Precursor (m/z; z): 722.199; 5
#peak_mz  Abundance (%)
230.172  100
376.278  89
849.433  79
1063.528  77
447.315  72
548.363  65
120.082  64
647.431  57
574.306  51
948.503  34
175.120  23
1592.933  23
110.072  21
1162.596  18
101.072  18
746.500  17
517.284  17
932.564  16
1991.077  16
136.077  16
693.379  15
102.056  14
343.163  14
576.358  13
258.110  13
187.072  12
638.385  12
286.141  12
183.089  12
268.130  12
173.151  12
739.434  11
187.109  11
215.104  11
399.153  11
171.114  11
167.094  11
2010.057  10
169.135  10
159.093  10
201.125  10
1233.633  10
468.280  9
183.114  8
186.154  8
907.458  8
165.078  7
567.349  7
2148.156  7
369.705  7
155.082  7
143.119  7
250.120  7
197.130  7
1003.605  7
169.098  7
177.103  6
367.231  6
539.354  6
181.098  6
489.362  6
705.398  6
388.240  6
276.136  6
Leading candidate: [TMT6plex]-HTVATPVNWK[TMT6plex]PGEDVIIPTSVSDEEAK[TMT6plex], good, 90%
Modified residues: a TMT 6/10/11-plex tag on the N-terminus, a TMT 6/10/11-plex tag on K10 and a TMT 6/10/11-plex tag on K27
Chemical formula: C153[13C]12H263N36[15N]3O50
Share of listed intensity explained: 36%
Bond coverage: 12 of 26
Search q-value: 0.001
Taxon: Cupriavidus necator
Fragment matches: y1 +K[TMT6plex] (376.278) | y2 +A (447.315) | y3 +E (576.358) | y4 +E (705.398) | y6 +SD (907.458) | b1 +[TMT6plex]-H (367.231) | b2 +T (468.280) | b3 +V (567.349) | b4 +A (638.385) | b5 +T (739.434) | b10 (1592.933) | b14 (1991.077) | a3 (539.354) | PTS-18 internal (268.130) | PTS internal (286.141) | PGED internal (399.153) | immonium E (102.056) | immonium H (110.072) | immonium W (159.093) | intact tag (230.172)

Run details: Biological source: Cupriavidus necator H16. Sample details: strain: H16; material: cells. Digestion of the proteins employed trypsin. Instrument = Q Exactive. Fragments with a clear isotope pattern were recalculated as singly charged ions.